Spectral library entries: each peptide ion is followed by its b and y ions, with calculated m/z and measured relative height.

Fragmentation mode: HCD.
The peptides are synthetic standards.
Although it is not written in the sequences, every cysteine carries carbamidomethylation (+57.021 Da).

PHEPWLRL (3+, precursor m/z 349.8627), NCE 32
132.102 2 y1
231.111 4 b4(2+)
235.119 89 b2
288.203 80 y2
364.162 18 b3
401.287 100 y3
461.214 4 b4
587.366 18 y4
684.419 3 y5

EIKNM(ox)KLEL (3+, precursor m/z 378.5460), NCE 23
132.102 100 y1
243.134 52 b2
261.145 4 y2
325.183 2 y5(2+)
371.229 6 b3
374.229 4 y3
380.705 17 b6(2+)
437.247 19 b7(2+)
446.252 52 y7(2+)
501.768 7 b8(2+)
502.324 13 y4
502.794 17 y8(2+)
632.307 15 b5
649.359 4 y5
760.402 9 b6
763.402 4 y6

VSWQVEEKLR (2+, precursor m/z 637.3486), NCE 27
175.119 11 y1
187.108 8 b2
288.203 6 y2
373.187 3 b3
416.298 12 y3
451.259 10 y7(2+)
501.246 15 b4
544.298 100 y8(2+)
545.341 14 y4
587.814 83 y9(2+)
600.314 6 b5
674.383 49 y5
729.357 2 b6
773.452 58 y6
858.399 3 b7
901.510 38 y7
1087.589 13 y8
1099.578 4 b9
1174.621 6 y9

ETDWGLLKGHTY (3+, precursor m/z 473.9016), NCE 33
182.081 52 y1
231.098 5 b2
239.108 4 y4(2+)
283.129 55 y2
303.156 4 y5(2+)
359.698 23 y6(2+)
416.240 13 y7(2+)
420.188 14 y3
444.751 100 y8(2+)
477.209 38 y4
537.790 61 y9(2+)
595.304 39 y10(2+)
605.304 67 y5
645.828 4 y11(2+)
718.388 64 y6
831.472 14 y7
888.494 68 y8

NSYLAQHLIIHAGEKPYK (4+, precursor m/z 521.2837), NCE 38
147.113 61 y1
202.082 23 b2
310.176 29 y2
348.194 4 y9(3+)
361.198 4 y6(2+)
365.146 12 b3
396.716 8 y7(2+)
407.229 100 y3
465.246 55 y8(2+)
469.270 27 y12(3+)
478.230 6 b4
521.788 34 y9(2+)
535.324 26 y4
535.635 24 y14(3+)
573.330 36 y15(3+)
578.330 16 y10(2+)
634.872 23 y11(2+)
703.401 61 y12(2+)
721.388 50 y6
767.430 8 y13(2+)
774.402 12 b14(2+)
792.425 76 y7
802.949 25 y14(2+)
859.491 11 y15(2+)
929.484 41 y8
1042.568 27 y9
1155.652 21 y10
1268.736 10 y11

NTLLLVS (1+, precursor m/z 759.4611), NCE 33
205.118 7 y2
216.098 50 b2
329.182 100 b3
442.266 85 b4
555.350 19 b5
654.419 2 b6

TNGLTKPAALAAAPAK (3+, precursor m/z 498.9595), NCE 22
147.113 2 y1
216.098 24 b2
264.661 7 y6(2+)
273.119 8 b3
315.203 12 y3
321.203 11 y7(2+)
386.240 9 y4
427.740 2 b9(2+)
440.766 6 y10(2+)
457.277 33 y5
484.282 4 b10(2+)
504.814 5 y11(2+)
519.801 2 b11(2+)
528.314 42 y6
555.338 30 y12(2+)
611.880 11 y13(2+)
640.390 100 y14(2+)
641.398 22 y7
697.412 12 y15(2+)
783.472 2 y9
854.473 12 b9
880.525 13 y10

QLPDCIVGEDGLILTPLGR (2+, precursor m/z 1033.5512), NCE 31
175.119 5 y1
242.150 9 b2
442.277 62 y4
454.230 4 b4
543.325 31 y5
614.260 3 b5
656.409 30 y6
769.493 22 y7
912.980 15 y17(2+)
939.599 36 y9
969.522 8 y18(2+)
1054.625 26 y10
1183.668 12 y11
1240.690 100 y12
1339.758 73 y13
1452.842 11 y14
1824.952 15 y17

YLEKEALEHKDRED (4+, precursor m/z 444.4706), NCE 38
134.045 11 y1
277.155 6 b2
331.659 7 y5(2+)
400.188 100 y6(2+)
419.188 38 y3
457.228 9 y11(3+)
464.710 18 y7(2+)
521.252 35 y8(2+)
534.215 64 y4
537.937 6 y13(3+)
556.770 51 y9(2+)
557.282 22 b9(2+)
621.291 52 y10(2+)
662.310 84 y5
685.339 46 y11(2+)
749.860 18 y12(2+)
799.369 48 y6
928.412 33 y7
1041.496 14 y8
1112.533 14 y9
1113.557 7 b9
1241.576 10 y10

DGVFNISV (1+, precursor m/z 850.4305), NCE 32
173.056 6 b2
205.118 8 y2
272.124 100 b3
318.202 7 y3
419.193 26 b4
533.235 38 b5
646.320 55 b6
733.352 6 b7